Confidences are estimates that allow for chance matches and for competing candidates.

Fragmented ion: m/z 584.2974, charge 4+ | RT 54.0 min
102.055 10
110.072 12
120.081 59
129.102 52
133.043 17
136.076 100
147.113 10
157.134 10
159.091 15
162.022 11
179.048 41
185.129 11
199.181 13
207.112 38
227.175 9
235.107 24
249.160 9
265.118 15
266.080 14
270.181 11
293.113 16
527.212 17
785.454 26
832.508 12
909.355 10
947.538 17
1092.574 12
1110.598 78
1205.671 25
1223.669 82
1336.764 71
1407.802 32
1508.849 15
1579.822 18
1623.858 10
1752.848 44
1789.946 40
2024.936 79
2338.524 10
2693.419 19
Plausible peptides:
  YAYEPSDTALLYDNMKKALK [0.99]
Mass error: -0.4 ppm | Bonds covered: 11 of 19 | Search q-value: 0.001 | From protein: Anterior gradient protein 2 homolog (Agr2, O88312) | Location: 150-169 | Observed mass: 2333.160 Da | Order taken from the database: Y1-A2, Y3-E4, P5-S6, N14-L19
Assignments: 147.113: y1, 832.508: y7, 947.538: y8, 1110.598: y9, 1223.669: y10, 1336.764: y11, 1407.802: y12, 1508.849: y13, 1623.858: y14, 235.107: b2, 527.212: b4, 129.102: y1-18, 1092.574: y9-18, 1205.671: y10-18, 1789.946: y16-18, 909.355: b8-18, 207.112: a2, 157.134: internal-AL-28, 185.129: internal-AL, 199.181: internal-LL-28, 227.175: internal-LL, 265.118: internal-YE-28, 293.113: internal-YE, 102.055: immonium E, 136.076: immonium Y

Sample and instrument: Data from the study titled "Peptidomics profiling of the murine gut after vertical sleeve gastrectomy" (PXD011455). The sample comes from Mus musculus. Sample details: extract: 80% acetonitrile supernatant, HLB solid phase extraction, reduced and alkylated peptides. The workflow contained no protease digestion step. The peptides were measured on Q Exactive.